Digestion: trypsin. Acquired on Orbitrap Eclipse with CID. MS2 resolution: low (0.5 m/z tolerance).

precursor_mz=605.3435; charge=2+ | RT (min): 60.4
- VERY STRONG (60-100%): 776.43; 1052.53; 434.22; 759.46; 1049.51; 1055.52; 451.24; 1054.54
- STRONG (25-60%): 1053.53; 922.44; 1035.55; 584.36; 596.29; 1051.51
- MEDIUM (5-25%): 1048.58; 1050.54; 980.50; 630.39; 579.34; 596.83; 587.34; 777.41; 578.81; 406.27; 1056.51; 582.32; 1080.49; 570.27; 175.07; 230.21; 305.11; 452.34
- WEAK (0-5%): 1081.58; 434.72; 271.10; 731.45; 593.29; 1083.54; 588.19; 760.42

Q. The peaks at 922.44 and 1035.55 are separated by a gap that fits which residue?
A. The separation is 113.11, consistent with leucine or isoleucine (L/I) at residue mass 113.08.

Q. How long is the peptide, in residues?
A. Residue count: 7.

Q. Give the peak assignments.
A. y1+ 175.07, y2-NH3+ 271.10, a1+ 406.27, b1+ 434.22, y3+ 451.24, y3+ iso1 452.34, p-H2O++ 596.29, b3+ 630.39, a4+ 731.45, b4+ 759.46, b4+ iso1 760.42, y6+ 776.43, y6+ iso1 777.41, b5+ 922.44, b6+ 1035.55

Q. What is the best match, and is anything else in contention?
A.
- (tmtpro)-EPVEYLR: near certain, 98%

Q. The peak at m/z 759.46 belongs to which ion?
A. The peak at m/z 759.46 belongs to b4+, i.e. the first 4 residues (EPVE), charge 1+.

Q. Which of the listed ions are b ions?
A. b1, b3, b4, b5 and b6.